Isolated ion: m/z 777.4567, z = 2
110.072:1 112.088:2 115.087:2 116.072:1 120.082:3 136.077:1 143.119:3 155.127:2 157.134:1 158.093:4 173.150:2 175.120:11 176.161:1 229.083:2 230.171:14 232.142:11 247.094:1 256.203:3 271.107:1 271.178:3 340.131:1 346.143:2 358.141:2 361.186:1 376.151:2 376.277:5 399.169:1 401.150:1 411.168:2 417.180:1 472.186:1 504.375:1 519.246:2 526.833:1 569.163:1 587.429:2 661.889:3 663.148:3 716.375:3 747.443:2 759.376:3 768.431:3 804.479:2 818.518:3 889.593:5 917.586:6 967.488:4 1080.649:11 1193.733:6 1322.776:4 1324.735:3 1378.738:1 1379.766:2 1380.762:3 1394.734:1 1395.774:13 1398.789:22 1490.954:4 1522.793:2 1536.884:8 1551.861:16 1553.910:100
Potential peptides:
* (+229.16)-K(+229.16)GSSVYIEGR - 0.99
Mods: a TMT 6/10/11-plex tag on the N-terminus and a TMT 6/10/11-plex tag on K1
Elemental formula: C63[13C]8H118N16[15N]2O20
Error: +0.6 ppm
Share of listed intensity explained: 57%
Backbone bonds with an ion: 7 of 9
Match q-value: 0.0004
Species: Cupriavidus necator
Measured neutral mass: 1552.899 Da
Residues whose order the peaks leave open: G2-S4
Peak annotations:
175.120,y1
232.142,y2
361.186,y3
967.488,y9
587.429,b1
818.518,b4
917.586,b5
1080.649,b6
1193.733,b7
1322.776,b8
661.889,b8++
158.093,y1-NH3
889.593,a5
1553.910,parent
112.088,R-NH3 immonium
136.077,Y immonium
230.171,intact tag

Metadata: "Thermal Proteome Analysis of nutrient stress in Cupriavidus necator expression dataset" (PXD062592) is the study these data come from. The origin of the sample is Cupriavidus necator H16. Sample details: strain: H16; material: cells. Peptides were generated by digestion with trypsin. Source instrument: Q Exactive. The software merged each recognised isotope cluster into one peak at charge 1.